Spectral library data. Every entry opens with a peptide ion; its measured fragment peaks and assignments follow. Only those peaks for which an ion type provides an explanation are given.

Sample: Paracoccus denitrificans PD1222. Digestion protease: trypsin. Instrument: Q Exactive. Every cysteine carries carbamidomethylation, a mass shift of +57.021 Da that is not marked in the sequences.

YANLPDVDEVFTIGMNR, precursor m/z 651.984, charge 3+
136.076 | 36.5% <imm. Y>
175.119 | 24.1% <y1>
186.089 | 3.7% <int. AN>
187.145 | 12.9% <int. TI-CO>
200.140 | 7.2% <int. NL-CO>
207.113 | 14.6% <a2>
213.087 | 15.4% <int. PD>
215.141 | 4.0% <int. TI>
221.129 | 4.3% <int. FT-CO>
228.134 | 4.6% <int. NL>
235.108 | 17.6% <b2>
245.077 | 12.5% <int. DE>
249.124 | 4.2% <int. FT>
289.163 | 5.7% <y2>
312.154 | 8.2% <int. PDV>
344.146 | 5.6% <int. VDE>
349.152 | 46.2% <b3>
420.204 | 15.9% <y3>
427.182 | 25.0% <int. PDVD>
434.238 | 19.7% <a4>
462.236 | 6.8% <b4>
477.224 | 100.0% <y4>
556.226 | 17.5% <int. PDVDE>
590.309 | 49.0% <y5>
655.293 | 7.7% <int. PDVDEV>
674.321 | 4.3% <b6>
691.357 | 51.4% <y6>
773.378 | 5.5% <b7>
838.423 | 61.2% <y7>
937.503 | 5.6% <y8>
1000.426 | 5.3% <b9-NH3>
1017.449 | 6.4% <b9>
1099.499 | 4.7% <b10-NH3>
1163.563 | 5.3% <y10-H2O>
How sure: very high

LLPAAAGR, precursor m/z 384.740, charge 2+
70.066 | 81.5% <imm. P>
86.097 | 100.0% <imm. L/I>
112.087 | 3.8% <imm. R-NH3>
141.102 | 26.3% <int. PA-CO>
158.093 | 2.2% <y1-NH3>
169.097 | 23.2% <int. PA>
175.119 | 9.5% <y1>
199.181 | 46.3% <a2>
227.176 | 10.0% <b2>
232.141 | 2.3% <y2>
240.135 | 5.0% <int. PAA>
271.656 | 81.5% <y6++>
303.178 | 5.8% <y3>
311.173 | 2.4% <int. PAAA>
374.215 | 33.1% <y4>
445.252 | 35.4% <y5>
525.281 | 2.5% <y6-NH3>
542.305 | 49.1% <y6>
How sure: very high

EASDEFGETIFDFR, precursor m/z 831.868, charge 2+
120.081 | 13.2% <imm. F>
173.092 | 22.3% <a2>
175.119 | 21.9% <y1>
183.077 | 19.0% <b2-H2O>
185.057 | 2.8% <int. SD-H2O>
201.087 | 15.8% <b2>
203.067 | 21.6% <int. SD>
245.077 | 21.1% <int. DE>
270.109 | 13.5% <b3-H2O>
277.120 | 3.9% <int. EF>
288.120 | 7.6% <b3>
314.099 | 7.6% <int. SDE-H2O>
322.187 | 100.0% <y2>
332.109 | 21.1% <int. SDE>
385.135 | 27.3% <b4-H2O>
403.149 | 7.8% <b4>
437.214 | 14.4% <y3>
514.179 | 13.9% <b5-H2O>
532.194 | 3.9% <b5>
584.284 | 22.7% <y4>
661.249 | 3.6% <b6-H2O>
697.368 | 14.3% <y5>
798.414 | 36.1% <y6>
927.457 | 18.7% <y7>
966.465 | 4.0% <y8-H2O>
984.479 | 92.7% <y8>
1131.548 | 67.8% <y9>
1242.576 | 3.2% <y10-H2O>
1260.602 | 12.0% <y10>
1375.618 | 11.8% <y11>
1462.650 | 12.2% <y12>
How sure: very high

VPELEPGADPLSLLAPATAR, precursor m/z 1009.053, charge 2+
169.134 | 8.1% <a2>
175.119 | 7.7% <y1>
197.129 | 13.4% <b2>
199.108 | 4.8% <int. PE-CO>
211.144 | 3.2% <int. PL>
227.103 | 23.7% <int. PE>
243.134 | 6.6% <int. EL>
326.171 | 22.1% <b3>
340.187 | 22.8% <int. PEL>
341.146 | 22.4% <int. PGAD>
411.260 | 11.2% <a4>
439.256 | 16.1% <b4>
469.229 | 37.1% <int. PELE>
515.294 | 27.4% <y5>
540.305 | 14.7% <a5>
568.298 | 47.2% <b5>
586.331 | 14.2% <y6>
699.415 | 8.3% <y7>
725.406 | 30.5% <y15++>
793.407 | 3.9% <b8>
812.500 | 5.2% <y8>
899.532 | 7.7% <y9>
908.434 | 8.1% <b9>
959.516 | 3.5% <y19++>
1109.669 | 62.4% <y11>
1224.694 | 12.0% <y12>
1352.754 | 6.8% <y14>
1449.807 | 100.0% <y15>
1578.854 | 10.3% <y16>
How sure: very high